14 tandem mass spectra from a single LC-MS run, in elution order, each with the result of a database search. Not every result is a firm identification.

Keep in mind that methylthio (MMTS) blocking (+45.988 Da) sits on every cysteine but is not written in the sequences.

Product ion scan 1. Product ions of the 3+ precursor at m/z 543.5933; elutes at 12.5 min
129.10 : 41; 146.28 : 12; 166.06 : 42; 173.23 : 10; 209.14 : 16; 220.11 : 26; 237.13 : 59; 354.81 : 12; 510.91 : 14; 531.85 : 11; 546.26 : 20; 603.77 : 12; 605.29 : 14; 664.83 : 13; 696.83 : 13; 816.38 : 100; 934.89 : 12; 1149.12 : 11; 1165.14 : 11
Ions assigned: 605.29 = y6; 816.38 = y8; 546.26 = y10^2; 603.77 = y11^2; 696.83 = y13^2; 237.13 = b2; 129.10 = y1-H2O; 664.83 = y13-CH4SO^2; 209.14 = a2
Peptide: VHSVDM[Oxidation]KPNSDQGAK - probable, 90%
Monoisotopic mass: 1627.7624 Da | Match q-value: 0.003

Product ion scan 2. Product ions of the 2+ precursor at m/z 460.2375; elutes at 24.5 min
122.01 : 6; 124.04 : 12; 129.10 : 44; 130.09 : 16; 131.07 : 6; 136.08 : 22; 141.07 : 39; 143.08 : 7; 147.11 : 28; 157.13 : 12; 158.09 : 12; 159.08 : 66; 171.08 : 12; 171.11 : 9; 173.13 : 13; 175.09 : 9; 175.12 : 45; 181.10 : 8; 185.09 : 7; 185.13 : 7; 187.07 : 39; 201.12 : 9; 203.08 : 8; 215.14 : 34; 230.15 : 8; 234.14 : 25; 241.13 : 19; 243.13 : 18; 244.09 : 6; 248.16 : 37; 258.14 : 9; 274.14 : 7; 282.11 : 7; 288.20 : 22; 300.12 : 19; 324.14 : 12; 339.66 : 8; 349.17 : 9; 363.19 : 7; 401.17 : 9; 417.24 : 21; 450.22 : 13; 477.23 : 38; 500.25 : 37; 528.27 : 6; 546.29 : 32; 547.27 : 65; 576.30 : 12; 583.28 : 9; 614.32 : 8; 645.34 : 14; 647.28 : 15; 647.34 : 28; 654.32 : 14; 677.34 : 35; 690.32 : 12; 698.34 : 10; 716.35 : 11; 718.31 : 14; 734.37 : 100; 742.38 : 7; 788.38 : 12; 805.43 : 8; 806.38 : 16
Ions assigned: 147.11 = y1; 234.14 = y2; 349.17 = y3; 477.23 = y5; 576.30 = y6; 677.34 = y7; 806.38 = y8; 243.13 = b2; 129.10 = y1-H2O; 130.09 = y1-NH3; 788.38 = y8-H2O; 215.14 = a2
Peptide: IETVGADSK - confident, 98%
Monoisotopic mass: 918.4658 Da | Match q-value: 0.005
Another precursor seems to contribute: KADGAGM[Oxidation]ALPSDTK/3 at m/z 459.89, with 248.16 = y2; 363.19 = y3; 450.22 = y4; 500.25 = b6; 547.27 = y5; 647.28 = b7; 718.31 = b8

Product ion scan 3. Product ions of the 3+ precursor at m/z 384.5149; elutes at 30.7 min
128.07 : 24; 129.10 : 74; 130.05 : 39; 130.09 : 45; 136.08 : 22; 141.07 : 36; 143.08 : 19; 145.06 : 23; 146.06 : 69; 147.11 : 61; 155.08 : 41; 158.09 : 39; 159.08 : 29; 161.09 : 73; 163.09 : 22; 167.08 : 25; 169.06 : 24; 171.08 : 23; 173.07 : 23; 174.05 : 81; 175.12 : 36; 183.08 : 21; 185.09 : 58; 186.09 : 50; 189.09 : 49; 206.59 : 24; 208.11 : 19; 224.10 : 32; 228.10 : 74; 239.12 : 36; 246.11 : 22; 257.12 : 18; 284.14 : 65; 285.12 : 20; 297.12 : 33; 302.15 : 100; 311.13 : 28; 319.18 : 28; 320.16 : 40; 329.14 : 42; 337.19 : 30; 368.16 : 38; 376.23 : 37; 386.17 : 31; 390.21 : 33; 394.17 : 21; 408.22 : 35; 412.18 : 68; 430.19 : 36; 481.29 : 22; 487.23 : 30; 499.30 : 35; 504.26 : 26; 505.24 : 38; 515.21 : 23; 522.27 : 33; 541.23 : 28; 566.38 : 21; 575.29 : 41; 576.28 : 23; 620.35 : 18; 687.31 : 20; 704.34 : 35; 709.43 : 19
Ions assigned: -
Peptide: unassigned

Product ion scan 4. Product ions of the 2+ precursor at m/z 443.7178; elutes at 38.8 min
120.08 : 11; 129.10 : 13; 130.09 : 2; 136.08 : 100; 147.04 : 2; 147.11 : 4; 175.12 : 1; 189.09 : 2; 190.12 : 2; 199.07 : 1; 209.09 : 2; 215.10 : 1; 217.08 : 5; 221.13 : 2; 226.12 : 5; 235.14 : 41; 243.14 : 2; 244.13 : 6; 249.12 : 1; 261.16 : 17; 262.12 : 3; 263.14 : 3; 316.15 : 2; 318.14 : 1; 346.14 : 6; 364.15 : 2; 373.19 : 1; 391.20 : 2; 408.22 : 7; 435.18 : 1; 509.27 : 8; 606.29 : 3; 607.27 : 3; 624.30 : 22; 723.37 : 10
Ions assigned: 147.11 = y1; 261.16 = y2; 408.22 = y3; 509.27 = y4; 624.30 = y5; 723.37 = y6; 263.14 = b2; 129.10 = y1-H2O; 130.09 = y1-NH3; 243.14 = y2-H2O; 244.13 = y2-NH3; 391.20 = y3-NH3; 606.29 = y5-H2O; 607.27 = y5-NH3; 235.14 = a2; 189.09 = internal-DT-CO; 199.07 = internal-DT-H2O; 215.10 = internal-VD; 217.08 = internal-DT; 221.13 = internal-TF-CO; 249.12 = internal-TF; 262.12 = internal-FN; 316.15 = internal-VDT; 346.14 = internal-DTF-H2O; 364.15 = internal-DTF; 120.08 = F immonium; 136.08 = Y immonium
Peptide: YVDTFNK - confident, 98%
Monoisotopic mass: 885.4232 Da | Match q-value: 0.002

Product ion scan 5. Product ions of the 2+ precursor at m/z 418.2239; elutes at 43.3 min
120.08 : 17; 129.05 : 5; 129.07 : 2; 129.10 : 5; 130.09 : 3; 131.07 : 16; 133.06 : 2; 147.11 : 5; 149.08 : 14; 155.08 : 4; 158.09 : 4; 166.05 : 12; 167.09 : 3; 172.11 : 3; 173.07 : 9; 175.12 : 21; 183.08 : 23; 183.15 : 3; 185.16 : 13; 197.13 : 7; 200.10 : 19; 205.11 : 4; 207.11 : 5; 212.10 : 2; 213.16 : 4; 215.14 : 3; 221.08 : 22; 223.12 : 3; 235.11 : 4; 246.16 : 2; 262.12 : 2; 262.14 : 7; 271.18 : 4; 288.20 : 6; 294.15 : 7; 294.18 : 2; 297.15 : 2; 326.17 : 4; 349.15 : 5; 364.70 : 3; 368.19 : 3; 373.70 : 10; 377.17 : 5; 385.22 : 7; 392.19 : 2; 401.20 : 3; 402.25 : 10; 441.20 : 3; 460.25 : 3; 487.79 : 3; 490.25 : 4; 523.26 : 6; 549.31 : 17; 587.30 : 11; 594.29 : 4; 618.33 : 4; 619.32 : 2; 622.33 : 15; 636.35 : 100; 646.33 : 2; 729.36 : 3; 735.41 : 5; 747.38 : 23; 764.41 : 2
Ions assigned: 175.12 = y1; 288.20 = y2; 402.25 = y3; 549.31 = y4; 636.35 = y5; 764.41 = y6; 200.10 = b2; 158.09 = y1-NH3; 271.18 = y2-NH3; 385.22 = y3-NH3; 618.33 = y5-H2O; 619.32 = y5-NH3; 747.38 = y6-NH3; 373.70 = y6-H2O^2; 183.08 = b2-NH3; 172.11 = a2; 207.11 = internal-SF-CO; 235.11 = internal-SF; 262.12 = internal-FN; 349.15 = internal-SFN; 120.08 = F immonium
Peptide: AQSFNLR - confident, 98%
Monoisotopic mass: 834.4348 Da | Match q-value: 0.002

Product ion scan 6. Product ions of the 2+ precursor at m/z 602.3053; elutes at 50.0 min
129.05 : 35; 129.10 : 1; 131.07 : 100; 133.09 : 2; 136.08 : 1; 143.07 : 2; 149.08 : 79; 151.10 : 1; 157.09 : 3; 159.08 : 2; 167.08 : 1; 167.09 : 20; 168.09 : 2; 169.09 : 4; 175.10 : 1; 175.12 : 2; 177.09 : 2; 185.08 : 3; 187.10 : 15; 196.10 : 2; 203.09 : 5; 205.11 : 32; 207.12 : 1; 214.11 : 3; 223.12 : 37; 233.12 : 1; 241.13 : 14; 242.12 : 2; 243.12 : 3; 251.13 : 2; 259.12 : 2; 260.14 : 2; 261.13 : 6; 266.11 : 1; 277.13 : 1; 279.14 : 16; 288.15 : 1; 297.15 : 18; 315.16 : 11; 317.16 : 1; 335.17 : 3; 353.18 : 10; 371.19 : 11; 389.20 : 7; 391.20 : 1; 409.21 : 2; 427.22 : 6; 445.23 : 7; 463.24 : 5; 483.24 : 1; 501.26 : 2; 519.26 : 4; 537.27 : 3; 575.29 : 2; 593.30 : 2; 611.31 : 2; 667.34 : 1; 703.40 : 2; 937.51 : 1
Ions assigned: -
Peptide: no reliable match

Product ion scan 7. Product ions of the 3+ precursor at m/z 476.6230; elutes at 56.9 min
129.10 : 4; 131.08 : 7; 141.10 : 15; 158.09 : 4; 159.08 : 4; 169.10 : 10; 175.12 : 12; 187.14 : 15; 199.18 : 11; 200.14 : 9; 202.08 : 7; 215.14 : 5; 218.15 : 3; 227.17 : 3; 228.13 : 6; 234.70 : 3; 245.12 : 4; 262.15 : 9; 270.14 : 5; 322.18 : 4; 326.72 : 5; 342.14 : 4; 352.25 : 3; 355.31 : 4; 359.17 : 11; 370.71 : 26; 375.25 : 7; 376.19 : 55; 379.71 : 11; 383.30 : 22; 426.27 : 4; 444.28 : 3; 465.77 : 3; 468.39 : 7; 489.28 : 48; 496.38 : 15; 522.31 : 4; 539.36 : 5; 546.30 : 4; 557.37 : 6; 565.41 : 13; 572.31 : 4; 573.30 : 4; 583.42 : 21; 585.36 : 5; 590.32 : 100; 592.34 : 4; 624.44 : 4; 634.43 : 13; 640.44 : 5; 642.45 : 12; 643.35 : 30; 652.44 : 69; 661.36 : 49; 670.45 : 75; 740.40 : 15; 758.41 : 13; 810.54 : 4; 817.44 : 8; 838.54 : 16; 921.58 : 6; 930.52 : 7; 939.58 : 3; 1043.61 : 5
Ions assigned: 175.12 = y1; 262.15 = y2; 590.32 = y6; 817.44 = y9; 930.52 = y10; 465.77 = y10^2; 1043.61 = y11; 522.31 = y11^2; 838.54 = b9; 158.09 = y1-NH3; 245.12 = y2-NH3; 572.31 = y6-H2O; 573.30 = y6-NH3; 228.13 = internal-AGV
Peptide: LALSLLAGVAAVSSR - possible, 55% or none of these - possible, 45%

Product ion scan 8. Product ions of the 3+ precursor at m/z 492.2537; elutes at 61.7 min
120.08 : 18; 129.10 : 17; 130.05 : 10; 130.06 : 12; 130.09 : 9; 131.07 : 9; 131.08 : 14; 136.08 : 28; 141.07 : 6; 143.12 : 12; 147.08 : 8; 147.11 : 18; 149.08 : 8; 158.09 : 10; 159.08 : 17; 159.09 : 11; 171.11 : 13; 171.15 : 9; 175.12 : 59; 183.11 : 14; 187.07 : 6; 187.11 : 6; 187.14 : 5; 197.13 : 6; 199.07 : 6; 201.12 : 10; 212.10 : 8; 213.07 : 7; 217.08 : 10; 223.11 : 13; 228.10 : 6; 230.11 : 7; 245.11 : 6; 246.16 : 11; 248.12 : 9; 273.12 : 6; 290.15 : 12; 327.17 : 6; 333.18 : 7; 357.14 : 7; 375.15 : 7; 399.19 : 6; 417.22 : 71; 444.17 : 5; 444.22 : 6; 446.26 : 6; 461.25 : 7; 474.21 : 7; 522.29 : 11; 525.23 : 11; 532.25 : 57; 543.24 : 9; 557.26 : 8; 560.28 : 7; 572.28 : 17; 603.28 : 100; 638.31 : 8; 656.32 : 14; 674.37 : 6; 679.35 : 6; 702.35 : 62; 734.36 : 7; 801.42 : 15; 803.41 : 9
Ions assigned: -
Peptide: no peptide assigned

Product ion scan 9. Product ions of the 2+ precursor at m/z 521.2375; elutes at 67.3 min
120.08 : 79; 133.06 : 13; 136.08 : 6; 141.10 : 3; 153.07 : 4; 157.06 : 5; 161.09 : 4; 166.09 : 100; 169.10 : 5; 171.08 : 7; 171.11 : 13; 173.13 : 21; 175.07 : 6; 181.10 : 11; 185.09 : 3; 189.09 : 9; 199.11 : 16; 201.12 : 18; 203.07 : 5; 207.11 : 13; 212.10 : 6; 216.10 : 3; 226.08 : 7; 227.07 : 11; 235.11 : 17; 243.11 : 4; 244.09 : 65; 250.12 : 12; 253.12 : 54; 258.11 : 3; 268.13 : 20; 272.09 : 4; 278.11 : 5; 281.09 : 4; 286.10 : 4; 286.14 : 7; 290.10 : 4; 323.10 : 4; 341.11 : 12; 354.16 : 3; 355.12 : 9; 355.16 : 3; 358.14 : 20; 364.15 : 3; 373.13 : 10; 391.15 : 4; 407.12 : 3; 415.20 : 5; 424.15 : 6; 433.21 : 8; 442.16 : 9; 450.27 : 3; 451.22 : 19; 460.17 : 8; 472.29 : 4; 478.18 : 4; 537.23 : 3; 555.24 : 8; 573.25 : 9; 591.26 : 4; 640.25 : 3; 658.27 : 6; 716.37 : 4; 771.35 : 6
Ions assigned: -
Peptide: unidentified

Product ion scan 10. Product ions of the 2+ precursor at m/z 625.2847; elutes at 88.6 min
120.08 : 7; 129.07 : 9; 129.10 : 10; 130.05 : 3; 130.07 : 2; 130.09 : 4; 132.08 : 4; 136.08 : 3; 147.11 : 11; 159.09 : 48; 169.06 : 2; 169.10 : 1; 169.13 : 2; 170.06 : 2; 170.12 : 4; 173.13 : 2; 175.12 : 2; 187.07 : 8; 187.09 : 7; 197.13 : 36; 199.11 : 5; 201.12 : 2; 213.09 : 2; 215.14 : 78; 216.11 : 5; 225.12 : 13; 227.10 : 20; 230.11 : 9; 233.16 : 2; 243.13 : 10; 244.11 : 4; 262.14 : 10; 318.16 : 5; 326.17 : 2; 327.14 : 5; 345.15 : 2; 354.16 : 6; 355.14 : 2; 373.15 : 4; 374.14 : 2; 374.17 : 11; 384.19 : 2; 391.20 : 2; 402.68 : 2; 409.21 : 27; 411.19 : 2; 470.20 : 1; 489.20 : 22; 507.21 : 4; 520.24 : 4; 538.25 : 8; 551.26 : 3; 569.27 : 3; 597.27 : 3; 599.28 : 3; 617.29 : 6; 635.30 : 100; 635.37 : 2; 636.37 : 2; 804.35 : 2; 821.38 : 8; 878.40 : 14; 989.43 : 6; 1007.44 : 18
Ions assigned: 147.11 = y1; 262.14 = y2; 409.21 = y3; 538.25 = y4; 635.30 = y5; 318.16 = y5^2; 821.38 = y6; 878.40 = y7; 1007.44 = y8; 243.13 = b2; 129.10 = y1-H2O; 130.09 = y1-NH3; 391.20 = y3-H2O; 520.24 = y4-H2O; 617.29 = y5-H2O; 804.35 = y6-NH3; 402.68 = y6-NH3^2; 989.43 = y8-H2O; 225.12 = b2-H2O; 354.16 = b3-H2O; 597.27 = b5-H2O; 215.14 = a2; 169.06 = internal-EG-H2O; 187.07 = internal-EG; 199.11 = internal-PE-CO; 216.11 = internal-GW-CO; 227.10 = internal-PE; 244.11 = internal-GW; 355.14 = internal-EGW-H2O; 373.15 = internal-EGW; 374.17 = internal-PEF; 470.20 = internal-EGWP; 489.20 = internal-PEFD; 120.08 = F immonium; 159.09 = W immonium
Peptide: EIEGWPEFDK - probable, 90%
Monoisotopic mass: 1248.5663 Da | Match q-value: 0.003

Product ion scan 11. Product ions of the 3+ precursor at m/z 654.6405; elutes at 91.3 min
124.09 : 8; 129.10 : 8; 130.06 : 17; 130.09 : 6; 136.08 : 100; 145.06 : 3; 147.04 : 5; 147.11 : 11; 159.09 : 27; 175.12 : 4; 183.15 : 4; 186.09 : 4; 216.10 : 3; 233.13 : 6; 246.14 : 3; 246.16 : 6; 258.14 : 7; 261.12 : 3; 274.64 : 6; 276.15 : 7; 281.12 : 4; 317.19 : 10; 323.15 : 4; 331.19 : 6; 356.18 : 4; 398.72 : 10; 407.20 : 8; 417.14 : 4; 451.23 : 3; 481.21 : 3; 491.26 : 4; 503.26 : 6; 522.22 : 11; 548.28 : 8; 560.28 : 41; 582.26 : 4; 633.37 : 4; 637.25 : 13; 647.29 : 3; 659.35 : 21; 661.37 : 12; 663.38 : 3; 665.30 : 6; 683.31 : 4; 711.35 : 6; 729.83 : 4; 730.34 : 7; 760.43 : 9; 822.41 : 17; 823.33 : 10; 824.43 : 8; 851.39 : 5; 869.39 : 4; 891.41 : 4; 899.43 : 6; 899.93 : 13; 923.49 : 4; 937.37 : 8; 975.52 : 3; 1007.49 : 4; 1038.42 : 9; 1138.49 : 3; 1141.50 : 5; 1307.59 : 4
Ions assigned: -
Peptide: no reliable match

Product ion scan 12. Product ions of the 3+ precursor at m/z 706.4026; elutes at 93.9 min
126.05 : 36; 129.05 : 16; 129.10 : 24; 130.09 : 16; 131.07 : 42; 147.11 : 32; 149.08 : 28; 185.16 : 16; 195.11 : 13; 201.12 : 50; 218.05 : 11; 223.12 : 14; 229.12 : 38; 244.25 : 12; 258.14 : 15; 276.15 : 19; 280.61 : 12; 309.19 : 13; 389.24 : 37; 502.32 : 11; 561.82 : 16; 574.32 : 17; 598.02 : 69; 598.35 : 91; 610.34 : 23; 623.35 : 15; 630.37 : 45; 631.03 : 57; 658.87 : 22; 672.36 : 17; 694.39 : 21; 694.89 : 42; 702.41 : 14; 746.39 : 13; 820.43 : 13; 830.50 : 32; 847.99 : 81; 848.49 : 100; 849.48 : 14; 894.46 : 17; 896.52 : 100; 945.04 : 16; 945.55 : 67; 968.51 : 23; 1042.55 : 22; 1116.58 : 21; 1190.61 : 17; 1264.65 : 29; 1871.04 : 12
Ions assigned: 147.11 = y1; 276.15 = y2; 389.24 = y3; 502.32 = y4; 830.50 = y8; 623.35 = y12^2; 847.99 = y16^2; 896.52 = y17^2; 598.02 = y17^3; 945.04 = y18^2; 630.37 = y18^3; 229.12 = b2; 129.10 = y1-H2O; 130.09 = y1-NH3; 258.14 = y2-H2O; 201.12 = a2; 598.35 = y17^3+i; 848.49 = y16^2+i
Peptide: VEPPPVRPTNSISVAAILEK - probable, 90%
Monoisotopic mass: 2116.1892 Da | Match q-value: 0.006

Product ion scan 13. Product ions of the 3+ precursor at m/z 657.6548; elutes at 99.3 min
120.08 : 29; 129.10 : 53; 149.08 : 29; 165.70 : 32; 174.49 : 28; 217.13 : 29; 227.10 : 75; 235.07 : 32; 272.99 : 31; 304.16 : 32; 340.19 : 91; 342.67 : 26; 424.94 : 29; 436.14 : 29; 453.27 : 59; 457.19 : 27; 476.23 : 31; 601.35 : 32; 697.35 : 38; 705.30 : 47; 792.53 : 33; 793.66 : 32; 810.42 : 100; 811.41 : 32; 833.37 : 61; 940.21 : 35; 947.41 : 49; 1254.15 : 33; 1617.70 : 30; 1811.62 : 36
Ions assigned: 476.23 = y4; 705.30 = y6; 833.37 = y7; 947.41 = y8; 340.19 = b3; 453.27 = b4; 810.42 = b7; 129.10 = y1-H2O; 697.35 = internal-PEIIED
Peptide: LPEIIEDITNQNDEAEK - probable, 90%
Monoisotopic mass: 1969.9480 Da | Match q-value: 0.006

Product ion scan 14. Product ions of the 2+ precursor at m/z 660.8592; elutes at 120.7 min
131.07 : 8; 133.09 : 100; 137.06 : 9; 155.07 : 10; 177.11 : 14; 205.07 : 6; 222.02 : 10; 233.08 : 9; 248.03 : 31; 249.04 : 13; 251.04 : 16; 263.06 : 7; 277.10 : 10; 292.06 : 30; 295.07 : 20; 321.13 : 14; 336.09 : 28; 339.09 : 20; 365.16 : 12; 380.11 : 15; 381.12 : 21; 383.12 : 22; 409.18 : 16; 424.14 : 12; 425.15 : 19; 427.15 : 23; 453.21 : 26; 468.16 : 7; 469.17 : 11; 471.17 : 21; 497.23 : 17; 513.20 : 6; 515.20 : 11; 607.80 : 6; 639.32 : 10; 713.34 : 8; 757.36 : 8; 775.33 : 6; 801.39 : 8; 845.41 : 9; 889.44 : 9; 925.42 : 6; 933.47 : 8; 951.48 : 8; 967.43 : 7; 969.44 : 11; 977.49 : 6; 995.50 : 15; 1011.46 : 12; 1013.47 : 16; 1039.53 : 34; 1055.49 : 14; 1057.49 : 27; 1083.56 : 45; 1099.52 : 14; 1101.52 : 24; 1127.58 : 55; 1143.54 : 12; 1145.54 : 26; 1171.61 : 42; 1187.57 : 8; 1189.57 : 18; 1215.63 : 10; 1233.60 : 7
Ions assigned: -
Peptide: not identified

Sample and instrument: Sample origin: Marchantia polymorpha. The sample was digested using trypsin. Acquisition details: instrument Orbitrap Exploris 480, fragmentation HCD.